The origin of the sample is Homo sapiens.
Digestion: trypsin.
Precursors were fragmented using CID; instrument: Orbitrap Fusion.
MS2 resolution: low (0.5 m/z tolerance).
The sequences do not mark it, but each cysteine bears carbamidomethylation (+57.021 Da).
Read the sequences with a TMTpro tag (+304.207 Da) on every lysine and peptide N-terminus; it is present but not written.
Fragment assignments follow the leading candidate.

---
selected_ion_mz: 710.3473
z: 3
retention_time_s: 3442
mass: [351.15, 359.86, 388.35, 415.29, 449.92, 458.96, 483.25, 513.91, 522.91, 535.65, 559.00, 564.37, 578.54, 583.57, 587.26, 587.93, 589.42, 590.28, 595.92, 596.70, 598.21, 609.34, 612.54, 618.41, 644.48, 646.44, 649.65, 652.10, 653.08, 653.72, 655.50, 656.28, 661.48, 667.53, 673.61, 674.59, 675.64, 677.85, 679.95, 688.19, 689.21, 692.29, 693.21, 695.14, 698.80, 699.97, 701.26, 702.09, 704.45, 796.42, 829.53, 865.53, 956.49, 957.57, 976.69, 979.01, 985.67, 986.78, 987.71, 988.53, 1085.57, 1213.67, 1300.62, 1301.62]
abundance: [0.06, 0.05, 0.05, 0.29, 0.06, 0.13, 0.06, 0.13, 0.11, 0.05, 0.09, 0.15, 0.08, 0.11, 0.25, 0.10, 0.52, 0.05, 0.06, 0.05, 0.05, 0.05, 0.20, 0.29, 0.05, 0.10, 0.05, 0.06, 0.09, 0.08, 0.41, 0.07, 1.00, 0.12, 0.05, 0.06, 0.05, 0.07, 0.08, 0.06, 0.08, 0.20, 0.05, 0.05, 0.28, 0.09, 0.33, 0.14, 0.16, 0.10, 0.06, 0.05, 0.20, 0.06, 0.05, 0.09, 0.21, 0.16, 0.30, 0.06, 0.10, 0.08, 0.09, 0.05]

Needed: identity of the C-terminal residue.
Glutamate, written E.

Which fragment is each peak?
y4 at 796.42; y5 +C at 956.49; y6 +E at 1085.57; y7 +Q at 1213.67; y8 +S at 1300.62; b2 +MQ at 564.37; b3 +H at 701.26; b4 +Q at 829.53; b4++ at 415.29; b5++ +S at 458.96; b7++ +QE at 587.26; b8++ +C at 667.53; b9+++ +K at 589.42; b10+++ +S at 618.41; b11+++ +E at 661.48; b6-H2O++ at 513.91; b6++ or y10+++ at 522.91; precursor-H2O+++ at 704.45; b3 isotope at 702.09; y5 isotope at 957.57; y8 isotope at 1301.62

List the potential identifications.
1. MQHQSQECKSEE	0.99

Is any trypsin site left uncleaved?
Missed sites: 1, after K9.